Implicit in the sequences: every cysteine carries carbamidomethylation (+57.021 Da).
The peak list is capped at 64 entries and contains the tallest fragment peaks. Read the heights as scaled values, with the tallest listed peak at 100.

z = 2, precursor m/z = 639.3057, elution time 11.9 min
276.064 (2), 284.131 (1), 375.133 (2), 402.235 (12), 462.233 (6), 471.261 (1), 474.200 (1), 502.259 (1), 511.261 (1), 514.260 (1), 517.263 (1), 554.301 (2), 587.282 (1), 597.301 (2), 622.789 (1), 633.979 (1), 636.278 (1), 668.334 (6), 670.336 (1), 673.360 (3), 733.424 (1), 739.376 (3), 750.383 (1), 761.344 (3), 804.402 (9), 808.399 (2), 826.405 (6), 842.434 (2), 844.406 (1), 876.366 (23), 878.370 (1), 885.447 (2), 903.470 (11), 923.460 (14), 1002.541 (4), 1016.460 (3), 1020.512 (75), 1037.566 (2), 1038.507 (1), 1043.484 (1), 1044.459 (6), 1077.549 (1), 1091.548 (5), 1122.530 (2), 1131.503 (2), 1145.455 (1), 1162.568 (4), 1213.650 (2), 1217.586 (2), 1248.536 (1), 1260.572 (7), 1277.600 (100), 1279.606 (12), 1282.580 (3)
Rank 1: DCVVMRDPASK [confident, 99%]
Modifications: only the fixed ones
Formula: C51H88N16O18S2
Bonds covered: 9 of 10
Source protein: Heterogeneous nuclear ribonucleoproteins A2/B1 (Hnrnpa2b1, O88569)
Neutral mass: 1276.597 Da
Peptide ends: one end was not made by the enzyme
Order not fixed by the main ion series: P8-A9
Peak annotations:
* 276.064 = b_2
* 375.133 = b_3
* 402.235 = y_4
* 474.200 = b_4
* 517.263 = y_5
* 673.360 = y_6
* 761.344 = b_6
* 804.402 = y_7
* 876.366 = b_7
* 903.470 = y_8
* 1002.541 = y_9
* 1016.460 = a_9
* 1044.459 = b_9
* 1131.503 = b_10
* 1162.568 = y_10
* 1277.600 = p

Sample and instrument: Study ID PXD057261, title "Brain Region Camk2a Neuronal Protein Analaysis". Source organism: Mus musculus. Experimental condition: extract: BONCAT-labelled protein enrichment (DBCO beads). The protease used was trypsin. Acquired on timsTOF Pro.